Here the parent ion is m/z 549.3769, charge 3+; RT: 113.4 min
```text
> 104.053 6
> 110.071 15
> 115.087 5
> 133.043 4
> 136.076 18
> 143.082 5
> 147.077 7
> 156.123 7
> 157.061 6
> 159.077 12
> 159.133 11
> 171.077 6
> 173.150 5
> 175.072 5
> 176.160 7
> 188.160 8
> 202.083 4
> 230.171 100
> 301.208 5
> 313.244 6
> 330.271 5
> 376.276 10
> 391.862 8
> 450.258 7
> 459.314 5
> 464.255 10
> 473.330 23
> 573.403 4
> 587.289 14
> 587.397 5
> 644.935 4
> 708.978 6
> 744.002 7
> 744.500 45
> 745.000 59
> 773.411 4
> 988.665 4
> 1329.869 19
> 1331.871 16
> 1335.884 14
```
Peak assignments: 376.276 = y(1) +K(tmt); 473.330 = y(2) +P; 459.314 = y(4)++ +SK(tmt); 988.665 = y(5) +A; 301.208 = b(1) +(tmt)-A; 587.397 = b(5)++; 230.171 = whole tag
Candidate: (tmt)-AK(tmt)ASK(tmt)PK(tmt)
Conf.: 0.90
Modifications: a TMT 6/10/11-plex tag on the N-terminus, a TMT 6/10/11-plex tag on K2, a TMT 6/10/11-plex tag on K5 and a TMT 6/10/11-plex tag on K7
Backbone bonds with an ion: 5 of 6
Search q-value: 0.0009
Observed mass: 1645.109 Da

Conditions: Taxonomy: Mus musculus. Conditions of this sample: strain: C3H/10T1/2; material: cell lysate; extract: 4xS1m aptamer RNA pulldown, RNase A eluate. Digestion protease: trypsin. Spectra were acquired by HCD fragmentation; the instrument was LTQ Orbitrap Elite.